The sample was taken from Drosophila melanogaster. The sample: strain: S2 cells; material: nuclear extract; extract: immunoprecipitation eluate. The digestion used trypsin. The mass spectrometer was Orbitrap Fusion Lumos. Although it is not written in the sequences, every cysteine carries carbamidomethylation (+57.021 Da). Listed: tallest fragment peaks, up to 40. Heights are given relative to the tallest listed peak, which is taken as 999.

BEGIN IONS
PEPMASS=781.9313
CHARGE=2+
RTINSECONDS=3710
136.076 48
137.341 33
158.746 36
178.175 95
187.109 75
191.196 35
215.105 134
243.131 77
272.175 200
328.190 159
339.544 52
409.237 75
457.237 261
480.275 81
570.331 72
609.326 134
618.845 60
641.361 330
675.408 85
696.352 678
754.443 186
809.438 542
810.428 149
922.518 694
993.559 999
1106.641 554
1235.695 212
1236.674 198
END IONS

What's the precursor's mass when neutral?
1561.848 Da [(m/z − 1.00728) × 2].

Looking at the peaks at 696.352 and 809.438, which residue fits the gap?
With a residue mass of 113.084, leucine or isoleucine (L/I) matches the gap of 113.086.

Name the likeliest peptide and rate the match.
DVLELALLSEAHPR
Assignment confidence: 0.99
Other possibilities: n/a

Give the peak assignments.
- 187.109: a2
- 215.105: b2
- 272.175: y2
- 328.190: b3
- 409.237: y3
- 457.237: b4
- 480.275: y4
- 609.326: y5
- 641.361: b6
- 696.352: y6
- 754.443: b7
- 809.438: y7
- 922.518: y8
- 993.559: y9
- 1106.641: y10
- 1235.695: y11

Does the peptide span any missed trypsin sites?
None were missed.

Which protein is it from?
GM01970p (Rrp46, Q95TW1), residues 86 to 99.

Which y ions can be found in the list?
y2, y3, y4, y5, y6, y7, y8, y9, y10 and y11.

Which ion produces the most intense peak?
Peak m/z 993.559 -> y9: the last 9 residues (ALLSEAHPR), charge 1+.